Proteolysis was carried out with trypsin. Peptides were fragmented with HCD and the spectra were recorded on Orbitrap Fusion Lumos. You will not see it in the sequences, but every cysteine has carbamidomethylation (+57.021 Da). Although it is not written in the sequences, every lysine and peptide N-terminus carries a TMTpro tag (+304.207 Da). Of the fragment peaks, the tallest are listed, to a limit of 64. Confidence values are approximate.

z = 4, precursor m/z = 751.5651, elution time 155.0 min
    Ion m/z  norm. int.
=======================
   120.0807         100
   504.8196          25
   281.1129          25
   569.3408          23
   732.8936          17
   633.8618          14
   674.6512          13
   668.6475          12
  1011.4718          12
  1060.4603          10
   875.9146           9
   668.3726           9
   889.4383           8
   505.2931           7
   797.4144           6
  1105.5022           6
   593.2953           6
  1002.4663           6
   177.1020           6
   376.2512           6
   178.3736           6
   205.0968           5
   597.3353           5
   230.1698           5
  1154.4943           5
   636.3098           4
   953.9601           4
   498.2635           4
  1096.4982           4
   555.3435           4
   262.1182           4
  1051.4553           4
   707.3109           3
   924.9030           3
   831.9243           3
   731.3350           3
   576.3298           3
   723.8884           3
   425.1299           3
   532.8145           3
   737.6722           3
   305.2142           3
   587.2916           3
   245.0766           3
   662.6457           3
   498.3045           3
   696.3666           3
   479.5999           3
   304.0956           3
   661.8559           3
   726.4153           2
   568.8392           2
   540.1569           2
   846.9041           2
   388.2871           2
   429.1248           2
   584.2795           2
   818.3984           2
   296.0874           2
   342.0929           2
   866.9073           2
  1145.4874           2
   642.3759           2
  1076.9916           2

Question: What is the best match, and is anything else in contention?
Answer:
1. AEAKEES[+79.9663]EES[+79.9663]DEDMGFGLFD (almost certain)

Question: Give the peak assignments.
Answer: 120.0807 -> F immonium | 177.1020 -> internal-GF-CO | 205.0968 -> internal-GF | 245.0766 -> internal-DE | 262.1182 -> internal-GFG | 281.1129 -> y2 | 304.0956 -> internal-DMG | 305.2142 -> tag ion | 376.2512 -> b1 | 504.8196 -> b4(2+) | 505.2931 -> b2 | 569.3408 -> b5(2+) | 576.3298 -> b3 | 633.8618 -> b6(2+) | 668.3726 -> b7-H3PO4(2+) | 732.8936 -> b8-H3PO4(2+) | 797.4144 -> b9-H3PO4(2+) | 1060.4603 -> b13-H3PO4(2+) | 1154.4943 -> b15-H3PO4(2+)

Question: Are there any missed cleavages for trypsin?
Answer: Yes, 1; the enzyme did not cut after K4.